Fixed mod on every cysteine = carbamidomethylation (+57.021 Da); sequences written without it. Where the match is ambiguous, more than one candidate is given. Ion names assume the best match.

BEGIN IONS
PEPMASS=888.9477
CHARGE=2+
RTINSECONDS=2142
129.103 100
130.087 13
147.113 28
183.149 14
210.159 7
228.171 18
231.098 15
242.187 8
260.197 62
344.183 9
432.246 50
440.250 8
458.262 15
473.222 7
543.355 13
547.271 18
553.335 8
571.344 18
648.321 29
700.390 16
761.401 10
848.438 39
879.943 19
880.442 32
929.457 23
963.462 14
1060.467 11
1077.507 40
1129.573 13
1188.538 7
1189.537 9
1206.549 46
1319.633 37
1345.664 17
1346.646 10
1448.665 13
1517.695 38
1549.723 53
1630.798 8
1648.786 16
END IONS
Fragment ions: 129.10 [y1-H2O] | 130.09 [y1-NH3] | 147.11 [y1] | 210.16 [b2-H2O] | 228.17 [b2] | 231.10 [internal TE] | 242.19 [y2-H2O] | 260.20 [y2] | 344.18 [internal TEL] | 432.25 [y4] | 440.25 [b4-H2O] | 458.26 [b4] | 473.22 [internal TELE] | 547.27 [y5] | 553.34 [b5-H2O] | 571.34 [b5] | 648.32 [y6] | 700.39 [b6] | 761.40 [y7] | 848.44 [y8] | 879.94 [prec-H2O^2] | 880.44 [prec-NH3^2] | 929.46 [b8] | 963.46 [y9] | 1077.51 [y10] | 1129.57 [b10] | 1188.54 [y11-H2O] | 1189.54 [y11-H2O 13C] | 1206.55 [y11] | 1319.63 [y12] | 1448.67 [y13] | 1517.70 [b14] | 1549.72 [y14] | 1648.79 [y15]
Candidate peptides: {"KVTELENDSLTN[+0.9840]GDLK": "99%"}
PTMs: deamidation on N12
Chemical formula: C74H125N19O31
Monoisotopic mass: 1775.8789 Da
Matched intensity: 92%
From protein: Rab11 family-interacting protein 4 (RAB11FIP4, Q86YS3)

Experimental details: Biological source: Homo sapiens. For digestion, trypsin was used. Precursor fragmentation: HCD.